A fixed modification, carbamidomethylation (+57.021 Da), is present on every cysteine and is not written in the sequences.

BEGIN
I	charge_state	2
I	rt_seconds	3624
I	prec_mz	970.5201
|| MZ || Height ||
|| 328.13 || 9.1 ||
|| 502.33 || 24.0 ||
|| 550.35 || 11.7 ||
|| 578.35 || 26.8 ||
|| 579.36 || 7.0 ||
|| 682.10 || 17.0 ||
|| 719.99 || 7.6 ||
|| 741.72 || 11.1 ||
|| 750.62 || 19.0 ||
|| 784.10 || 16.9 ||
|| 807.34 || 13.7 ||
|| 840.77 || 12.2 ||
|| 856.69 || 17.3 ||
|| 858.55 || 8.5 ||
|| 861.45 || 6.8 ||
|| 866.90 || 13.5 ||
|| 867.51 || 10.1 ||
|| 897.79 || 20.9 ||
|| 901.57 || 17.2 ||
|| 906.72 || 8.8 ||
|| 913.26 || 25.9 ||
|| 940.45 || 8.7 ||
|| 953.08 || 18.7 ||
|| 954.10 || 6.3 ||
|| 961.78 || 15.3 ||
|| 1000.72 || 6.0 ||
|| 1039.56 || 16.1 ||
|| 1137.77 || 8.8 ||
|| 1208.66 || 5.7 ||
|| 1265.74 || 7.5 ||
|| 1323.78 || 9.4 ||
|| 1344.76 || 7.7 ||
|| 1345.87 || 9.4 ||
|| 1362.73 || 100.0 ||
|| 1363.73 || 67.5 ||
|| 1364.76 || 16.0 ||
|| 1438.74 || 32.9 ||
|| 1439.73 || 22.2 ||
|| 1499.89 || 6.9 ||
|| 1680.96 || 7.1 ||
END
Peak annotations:
1362.73,y(15)
1363.73,y(15) isotope
1438.74,b(15)
578.35,b(5)
913.26,y(19)++
502.33,y(5)
1439.73,b(15) isotope
750.62,y(16)++
856.69,y(18)++
901.57,y(10)
682.10,y(15)++
784.10,b(17)++
1039.56,b(10)
961.78,prec-H2O++
807.34,y(17)++
550.35,a(5)
1323.78,b(14)
328.13,b(3)
1137.77,y(12)
940.45,b(9)
1344.76,y(15)-H2O
719.99,b(15)++
1265.74,y(14)
579.36,b(5) isotope
1499.89,y(16)
1000.72,y(11)
1208.66,y(13)
ID: DIVLHPGAHVGAGVDAGINK (near certain)
PTMs: none
Calculated monoisotopic mass: 1939.0276 Da
Explained intensity: 78%
Backbone bonds with an ion: 13 of 19
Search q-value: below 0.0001
Precursor neutral mass: 1939.026 Da
Order not fixed by the main ion series: G11-V14, A16-G17, I18-K20

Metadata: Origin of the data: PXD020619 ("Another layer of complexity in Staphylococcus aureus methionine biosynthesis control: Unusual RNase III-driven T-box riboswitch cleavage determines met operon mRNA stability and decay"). Sample organism: Staphylococcus aureus subsp. aureus str. Newman. Sample conditions: strain: Newman; material: cells; medium: chemically defined medium without methionine; treatment: methionine addition after methionine deprivation; dose: 10 mM methionine; time: 60 min after methionine addition; method: Orbitrap Elite, label-free. Digest: trypsin. For these spectra the fragmentation method was CID. Fragment m/z values are accurate only to about 0.5.